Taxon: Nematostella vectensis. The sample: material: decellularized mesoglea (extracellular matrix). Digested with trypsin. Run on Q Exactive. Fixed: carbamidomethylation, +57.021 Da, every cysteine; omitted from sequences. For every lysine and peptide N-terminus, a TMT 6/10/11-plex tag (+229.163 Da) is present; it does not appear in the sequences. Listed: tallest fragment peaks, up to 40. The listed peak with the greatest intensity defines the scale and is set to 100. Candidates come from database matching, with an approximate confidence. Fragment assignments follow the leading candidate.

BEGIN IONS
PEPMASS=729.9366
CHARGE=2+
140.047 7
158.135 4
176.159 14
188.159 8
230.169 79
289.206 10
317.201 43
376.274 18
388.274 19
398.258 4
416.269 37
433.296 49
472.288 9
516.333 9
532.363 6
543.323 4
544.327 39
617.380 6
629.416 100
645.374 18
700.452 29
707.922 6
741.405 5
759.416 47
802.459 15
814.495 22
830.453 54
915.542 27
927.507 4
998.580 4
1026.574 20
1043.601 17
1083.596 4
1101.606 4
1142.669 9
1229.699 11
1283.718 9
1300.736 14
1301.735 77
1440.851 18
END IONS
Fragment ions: y1 376.274, y2 433.296, y3 532.363, y4 629.416, y5 700.452, y6 814.495, y7 915.542, y8 1043.601, y9 1142.669, b1 317.201, b2 416.269, b3 544.327, b4 645.374, b5 759.416, b6 830.453, b7 927.507, b8 1026.574, b9 1083.596, b2-H2O 398.258, b5-H2O 741.405, a1 289.206, a2 388.274, a3 516.333, a4 617.380, a6 802.459, a8 998.580, whole tag 230.169
Call: SVQTNAPVGK
Assignment confidence: firm, 99%
Mods: only the fixed ones | Chemical formula: C58[13C]8H113N15[15N]2O19 | Bond coverage: 9 of 9 | From protein: Calponin-homology (CH) domain-containing protein (NEMVEDRAFT_v1g239614, A7RNL3) | Location: 3104-3113 | Specificity: one end was not made by the enzyme